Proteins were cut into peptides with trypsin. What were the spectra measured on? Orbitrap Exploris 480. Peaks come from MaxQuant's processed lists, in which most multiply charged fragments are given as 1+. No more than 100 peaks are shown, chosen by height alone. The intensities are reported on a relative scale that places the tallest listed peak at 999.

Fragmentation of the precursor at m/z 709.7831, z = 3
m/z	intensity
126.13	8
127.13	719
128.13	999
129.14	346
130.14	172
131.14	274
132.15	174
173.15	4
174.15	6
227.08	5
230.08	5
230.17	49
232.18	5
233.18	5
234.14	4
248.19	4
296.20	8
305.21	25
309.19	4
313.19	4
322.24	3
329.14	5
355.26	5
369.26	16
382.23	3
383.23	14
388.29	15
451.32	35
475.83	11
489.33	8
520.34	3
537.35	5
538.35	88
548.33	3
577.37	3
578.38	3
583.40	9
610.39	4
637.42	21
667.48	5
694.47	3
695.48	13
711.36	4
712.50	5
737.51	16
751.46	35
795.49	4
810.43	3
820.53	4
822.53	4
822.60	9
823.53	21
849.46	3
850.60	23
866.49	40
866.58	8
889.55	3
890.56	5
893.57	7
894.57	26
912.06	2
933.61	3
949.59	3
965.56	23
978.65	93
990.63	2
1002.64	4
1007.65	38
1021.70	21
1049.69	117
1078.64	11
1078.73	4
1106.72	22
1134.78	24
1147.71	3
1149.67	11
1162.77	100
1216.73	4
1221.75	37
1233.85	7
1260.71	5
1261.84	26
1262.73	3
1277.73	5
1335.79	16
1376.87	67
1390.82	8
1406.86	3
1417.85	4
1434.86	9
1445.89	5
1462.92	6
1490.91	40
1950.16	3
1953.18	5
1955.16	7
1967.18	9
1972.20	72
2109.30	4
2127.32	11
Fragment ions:
126.13: reporter ion
127.13: reporter ion
128.13: reporter ion
129.14: reporter ion
130.14: reporter ion
131.14: reporter ion
132.15: reporter ion
230.08: internal-DN
305.21: tag ion
313.19: internal-LQA
329.14: internal-VDN
369.26: b1²⁺
451.32: y1
520.34: y2-H2O
538.35: y2
637.42: y3
737.51: b1
751.46: y4
795.49: b9²⁺
822.60: a2
849.46: y5-NH3
850.60: b2
866.49: y5
965.56: y6
978.65: b3
1021.70: a4
1049.69: b4
1078.64: y7
1134.78: a5
1149.67: y8
1162.77: b5
1233.85: a6
1260.71: y9-NH3
1261.84: b6
1277.73: y9
1376.87: b7
1390.82: y10
1462.92: a8
1490.91: b8
2127.32: prec
Candidate sequences:
1. (tmtpro)-K(tmtpro)LQALVDNVSK(tmtpro) (0.99)
Modified residues: a TMTpro tag on the N-terminus, a TMTpro tag on K1 and a TMTpro tag on K11 | Backbone bonds with an ion: 10 of 10 | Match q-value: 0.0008